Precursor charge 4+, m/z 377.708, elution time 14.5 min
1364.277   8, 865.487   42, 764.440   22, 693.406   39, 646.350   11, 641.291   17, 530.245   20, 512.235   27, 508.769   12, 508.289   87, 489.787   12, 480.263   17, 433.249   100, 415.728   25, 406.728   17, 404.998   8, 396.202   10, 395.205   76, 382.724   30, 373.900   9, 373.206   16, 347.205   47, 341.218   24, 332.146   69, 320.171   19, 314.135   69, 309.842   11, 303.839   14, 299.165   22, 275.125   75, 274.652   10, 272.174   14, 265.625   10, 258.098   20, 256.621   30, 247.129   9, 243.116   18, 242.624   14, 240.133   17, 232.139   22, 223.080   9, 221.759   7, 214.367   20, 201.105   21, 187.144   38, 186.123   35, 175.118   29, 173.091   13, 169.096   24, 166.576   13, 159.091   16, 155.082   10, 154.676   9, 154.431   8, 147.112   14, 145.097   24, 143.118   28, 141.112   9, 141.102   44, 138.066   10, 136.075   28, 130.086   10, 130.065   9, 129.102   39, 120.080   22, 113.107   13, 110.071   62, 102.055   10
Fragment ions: y7^2+ = 433.249, y4 = 508.289, y3 = 395.205, b2 = 275.125, b3-H2O = 314.135, b3 = 332.146, Imm-H = 110.071, y5^2+ = 347.205, y7 = 865.487, y5 = 693.406, y6^2+ = 382.724, b5-H2O^2+ = 256.621, y1 = 175.118, Imm-Y = 136.075, b5-H2O = 512.235, internal TA-CO = 145.097, y2 = 232.139, y6 = 764.440, b5 = 530.245, parent-H2O^4+ = 373.206, internal TA = 173.091, b3^2+ = 166.576, y8^2+ = 489.787, b5^2+ = 265.625, internal GP = 155.082, b2^2+ = 138.066, a2 = 247.129
ID: HHGPTITAK[Carbamidomethyl]LYGR (90%)
PTMs: carbamidomethylation on K9 | Elemental formula: C67H106N22O18 | Source protein: Protein AMBP (AMBP, P02760) | Protein's organism: Homo sapiens

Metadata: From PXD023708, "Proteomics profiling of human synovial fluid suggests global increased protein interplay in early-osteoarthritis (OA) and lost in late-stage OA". Taxon: Homo sapiens. The sample: material: synovial fluid; clinical group: knee osteoarthritis. Digest: trypsin. The fragmentation method was HCD, and the measurements were made on Q Exactive HF-X.